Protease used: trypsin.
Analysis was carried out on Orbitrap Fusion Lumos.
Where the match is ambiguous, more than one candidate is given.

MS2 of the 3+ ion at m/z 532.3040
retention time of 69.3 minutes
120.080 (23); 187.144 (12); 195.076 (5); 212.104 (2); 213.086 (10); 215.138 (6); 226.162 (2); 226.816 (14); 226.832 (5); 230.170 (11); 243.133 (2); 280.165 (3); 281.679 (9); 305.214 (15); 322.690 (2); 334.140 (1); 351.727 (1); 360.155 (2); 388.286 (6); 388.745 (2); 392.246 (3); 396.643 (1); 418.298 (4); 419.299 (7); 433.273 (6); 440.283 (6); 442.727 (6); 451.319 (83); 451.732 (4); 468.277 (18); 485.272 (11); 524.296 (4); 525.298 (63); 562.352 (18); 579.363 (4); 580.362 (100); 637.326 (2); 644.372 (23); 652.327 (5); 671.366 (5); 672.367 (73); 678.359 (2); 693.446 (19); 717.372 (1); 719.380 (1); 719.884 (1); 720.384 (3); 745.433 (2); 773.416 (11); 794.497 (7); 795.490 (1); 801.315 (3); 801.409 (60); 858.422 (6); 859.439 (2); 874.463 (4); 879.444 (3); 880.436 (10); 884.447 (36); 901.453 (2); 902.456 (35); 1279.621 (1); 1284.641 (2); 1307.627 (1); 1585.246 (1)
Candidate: (tmtpro)-YGFETLEK(tmtpro) (confidence 99%)
Precursor mass error: +0.1 ppm
Bond coverage: 7 of 7
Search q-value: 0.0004
Measured neutral mass: 1593.890 Da
Order not shown by the fragments: none
Annotated peaks: 120.080 -> F immonium, 187.144 -> int(TL-CO), 215.138 -> int(TL), 226.162 -> y1²⁺, 243.133 -> int(LE), 281.679 -> y2-H2O²⁺, 305.214 -> cleaved tag, 334.140 -> int(GFE), 388.745 -> y4-H2O²⁺, 440.283 -> a1, 451.319 -> y1, 468.277 -> b1, 525.298 -> b2, 562.352 -> y2-H2O, 580.362 -> y2, 644.372 -> a3, 672.367 -> b3, 693.446 -> y3, 773.416 -> a4, 794.497 -> y4, 801.409 -> b4, 874.463 -> a5, 884.447 -> b5-H2O, 902.456 -> b5